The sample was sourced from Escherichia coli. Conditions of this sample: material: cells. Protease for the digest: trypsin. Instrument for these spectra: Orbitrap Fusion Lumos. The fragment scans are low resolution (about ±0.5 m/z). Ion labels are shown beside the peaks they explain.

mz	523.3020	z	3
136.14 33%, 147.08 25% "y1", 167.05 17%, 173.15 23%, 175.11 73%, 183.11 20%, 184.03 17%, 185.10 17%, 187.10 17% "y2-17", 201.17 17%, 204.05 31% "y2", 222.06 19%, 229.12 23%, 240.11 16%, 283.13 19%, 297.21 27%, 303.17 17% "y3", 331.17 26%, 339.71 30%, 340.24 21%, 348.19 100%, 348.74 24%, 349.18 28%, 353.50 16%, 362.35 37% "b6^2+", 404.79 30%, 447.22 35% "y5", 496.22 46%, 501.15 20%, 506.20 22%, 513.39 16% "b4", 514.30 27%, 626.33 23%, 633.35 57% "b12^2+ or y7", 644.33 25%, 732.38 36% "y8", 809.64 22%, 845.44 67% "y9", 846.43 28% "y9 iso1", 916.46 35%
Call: RKNNPLLVGESGVGK - very strong
Molecular formula: C67H118N22O21; Theoretical neutral mass: 1566.8842 Da; Precursor error: -0.0 ppm; Explained intensity: 31%; Backbone bonds with an ion: 7 of 14; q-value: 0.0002; Protein's organism: Escherichia coli; Residues the ladder does not order: R1-N4, P5-L6, V8-E10, S11-G12